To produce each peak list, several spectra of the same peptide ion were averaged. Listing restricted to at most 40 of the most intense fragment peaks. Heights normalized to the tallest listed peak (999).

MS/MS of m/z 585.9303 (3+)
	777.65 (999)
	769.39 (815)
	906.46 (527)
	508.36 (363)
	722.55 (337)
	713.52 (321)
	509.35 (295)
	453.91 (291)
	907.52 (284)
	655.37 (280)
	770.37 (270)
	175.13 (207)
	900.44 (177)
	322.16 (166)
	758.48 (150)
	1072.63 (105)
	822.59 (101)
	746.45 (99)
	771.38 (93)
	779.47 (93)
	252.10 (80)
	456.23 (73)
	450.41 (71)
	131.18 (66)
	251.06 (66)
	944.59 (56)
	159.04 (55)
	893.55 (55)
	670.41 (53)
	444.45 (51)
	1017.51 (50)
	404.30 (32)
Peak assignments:
* 175.13 = y1+
* 322.16 = y2+
* 404.30 = y3-NH3+
* 453.91 = y7++
* 508.36 = y4+
* 655.37 = y5+
* 713.52 = y11-H2O++
* 722.55 = y11++
* 769.39 = y6+
* 770.37 = y6+ isotope
* 906.46 = y7+
* 907.52 = y7+ isotope
* 1017.51 = y8-NH3+
Match: ALQEC(+45.99)MQHNFSVFR [99%]
Modifications: methylthio (MMTS) blocking on C5 | Elemental formula: C75H114N22O21S3 | Protein: Succinate dehydrogenase flavoprotein subunit (sdhA, P0AC41) | Organism: Escherichia coli

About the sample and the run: Source organism: Escherichia coli. The fragmentation method was HCD. Fragment tolerance: 0.5 m/z.